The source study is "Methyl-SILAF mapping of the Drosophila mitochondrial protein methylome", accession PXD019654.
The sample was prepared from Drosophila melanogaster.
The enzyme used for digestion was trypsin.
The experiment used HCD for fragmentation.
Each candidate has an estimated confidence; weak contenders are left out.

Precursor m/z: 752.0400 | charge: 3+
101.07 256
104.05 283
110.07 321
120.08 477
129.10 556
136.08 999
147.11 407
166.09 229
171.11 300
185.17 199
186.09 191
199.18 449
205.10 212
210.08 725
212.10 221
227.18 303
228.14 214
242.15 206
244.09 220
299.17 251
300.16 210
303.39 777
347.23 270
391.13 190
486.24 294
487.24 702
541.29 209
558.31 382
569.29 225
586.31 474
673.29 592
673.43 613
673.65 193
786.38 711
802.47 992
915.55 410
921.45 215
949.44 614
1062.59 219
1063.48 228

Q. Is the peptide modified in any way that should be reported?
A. Yes, specifically oxidation on M11.

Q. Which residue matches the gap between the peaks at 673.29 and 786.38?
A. Gap of 113.09 observed, consistent with residue mass 113.08 for leucine or isoleucine (L/I).

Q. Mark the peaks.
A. 104.05 [immonium M]; 129.10 [y1-H2O]; 136.08 [immonium Y]; 147.11 [y1]; 244.09 [internal-NE]; 300.16 [internal-IEG]; 347.23 [y3]; 391.13 [internal-NEM[+15.9949]]; 673.29 [b6]; 673.43 [y7]; 786.38 [b7]; 802.47 [y8]; 915.55 [y9]; 921.45 [a8]; 949.44 [b8]; 1062.59 [y10]; 1063.48 [b9]

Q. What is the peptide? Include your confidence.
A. {"TREGNDLYNEM[+15.9949]IEGGVISLK": 0.99}

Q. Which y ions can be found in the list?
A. y1, y3, y7, y8, y9 and y10.